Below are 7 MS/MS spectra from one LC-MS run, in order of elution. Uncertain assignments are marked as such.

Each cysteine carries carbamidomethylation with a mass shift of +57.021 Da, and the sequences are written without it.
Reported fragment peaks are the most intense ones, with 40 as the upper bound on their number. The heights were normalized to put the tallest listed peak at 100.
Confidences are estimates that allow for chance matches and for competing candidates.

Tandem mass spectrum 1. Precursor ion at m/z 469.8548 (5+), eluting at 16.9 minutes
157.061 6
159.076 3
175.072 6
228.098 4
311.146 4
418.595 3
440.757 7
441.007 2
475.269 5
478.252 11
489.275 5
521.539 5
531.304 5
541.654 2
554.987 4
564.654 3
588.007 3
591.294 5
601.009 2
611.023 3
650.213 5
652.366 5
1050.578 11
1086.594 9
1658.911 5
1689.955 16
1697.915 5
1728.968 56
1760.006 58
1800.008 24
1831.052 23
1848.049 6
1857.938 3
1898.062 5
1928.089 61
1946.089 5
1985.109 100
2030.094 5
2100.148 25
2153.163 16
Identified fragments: no ion series assigned
Peptide call: no reliable match

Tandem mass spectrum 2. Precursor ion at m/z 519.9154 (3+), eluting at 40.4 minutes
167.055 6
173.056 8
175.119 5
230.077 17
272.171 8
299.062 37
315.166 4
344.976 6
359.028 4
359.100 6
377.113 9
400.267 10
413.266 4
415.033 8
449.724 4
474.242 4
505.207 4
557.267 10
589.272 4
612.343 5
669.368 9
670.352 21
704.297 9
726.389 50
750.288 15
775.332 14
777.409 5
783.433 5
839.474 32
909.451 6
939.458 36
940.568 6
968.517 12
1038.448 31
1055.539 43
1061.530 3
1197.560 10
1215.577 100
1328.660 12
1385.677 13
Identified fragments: 175.119: y1 +R, 272.171: y2 +P, 612.343: y5 +PKD, 1385.677: y12, 173.056: b2 +DG
Peptide call: DGVTGQCEVPKDPR
Estimated confidence: 40%
Alternatives: n/a

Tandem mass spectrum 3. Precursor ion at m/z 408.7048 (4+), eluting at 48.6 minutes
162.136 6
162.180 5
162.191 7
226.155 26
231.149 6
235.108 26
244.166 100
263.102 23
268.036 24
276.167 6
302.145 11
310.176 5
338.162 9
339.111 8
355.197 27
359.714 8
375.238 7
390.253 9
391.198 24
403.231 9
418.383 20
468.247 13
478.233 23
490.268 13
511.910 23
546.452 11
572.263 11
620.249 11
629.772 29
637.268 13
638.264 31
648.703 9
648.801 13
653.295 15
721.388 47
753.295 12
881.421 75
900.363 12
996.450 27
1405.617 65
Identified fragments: no ion series assigned
Peptide call: unidentified

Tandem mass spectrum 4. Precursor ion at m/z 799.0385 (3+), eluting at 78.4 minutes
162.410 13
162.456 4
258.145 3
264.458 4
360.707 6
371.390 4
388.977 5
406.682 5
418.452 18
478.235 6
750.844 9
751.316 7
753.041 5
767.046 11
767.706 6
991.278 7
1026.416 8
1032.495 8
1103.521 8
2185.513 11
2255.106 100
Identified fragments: no ion series assigned
Peptide call: unidentified

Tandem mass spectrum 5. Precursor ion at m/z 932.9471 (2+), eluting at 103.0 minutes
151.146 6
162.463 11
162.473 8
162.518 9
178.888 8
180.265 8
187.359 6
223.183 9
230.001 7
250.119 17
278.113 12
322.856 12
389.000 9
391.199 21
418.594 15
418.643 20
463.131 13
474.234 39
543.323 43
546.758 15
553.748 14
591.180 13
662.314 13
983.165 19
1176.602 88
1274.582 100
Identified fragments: no ion series assigned
Peptide call: no reliable match

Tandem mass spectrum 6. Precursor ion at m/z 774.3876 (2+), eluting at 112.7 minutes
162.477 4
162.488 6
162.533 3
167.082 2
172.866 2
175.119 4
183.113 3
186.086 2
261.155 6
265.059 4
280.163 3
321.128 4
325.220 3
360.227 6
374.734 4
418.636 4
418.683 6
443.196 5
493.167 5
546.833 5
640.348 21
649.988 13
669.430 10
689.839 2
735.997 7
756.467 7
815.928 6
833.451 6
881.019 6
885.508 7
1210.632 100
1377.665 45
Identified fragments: 261.155: y2 +NK, 360.227: y3 +V, 669.430: y6 +PVL, 756.467: y7 +S, 885.508: y8 +E, 1377.665: y12, 640.348: y12-H3PO4++, 493.167: internal PS(ph)LD
Peptide call: GIPS(ph)LDESPVLVNK
Estimated confidence: 90%
Alternatives: n/a
Source protein: WD repeat-containing protein 47b (wdr47b, A0A6P6J1D3)
Residues the ladder does not order: G1-I2, P3-D6, P9-L11, N13-K14

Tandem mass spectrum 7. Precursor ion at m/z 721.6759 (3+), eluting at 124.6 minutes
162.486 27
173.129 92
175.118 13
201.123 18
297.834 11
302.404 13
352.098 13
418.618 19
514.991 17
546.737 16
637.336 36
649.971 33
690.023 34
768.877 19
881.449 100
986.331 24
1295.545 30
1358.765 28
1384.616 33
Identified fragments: 175.118: y1 +R, 637.336: y5, 881.449: y7 +PF, 1384.616: y11, 201.123: b2 +SL, 173.129: a2
Peptide call: SLGSPSHLSWDDPFYDIAR
Estimated confidence: 90%
Alternatives: n/a
Source protein: Rho GTPase-activating protein 1-like (LOC113051460, A0A6P6KFY1)
Residues the ladder does not order: S1-L2, G3-L8, S9-D12, P13-F14, Y15-A18

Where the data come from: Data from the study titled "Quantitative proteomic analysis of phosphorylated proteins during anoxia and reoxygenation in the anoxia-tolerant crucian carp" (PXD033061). Organism: Carassius carassius. The sample: material: brain; extract: phosphopeptides (TiO2 enrichment). Peptides were produced with trypsin as the protease. Instrument: Q Exactive.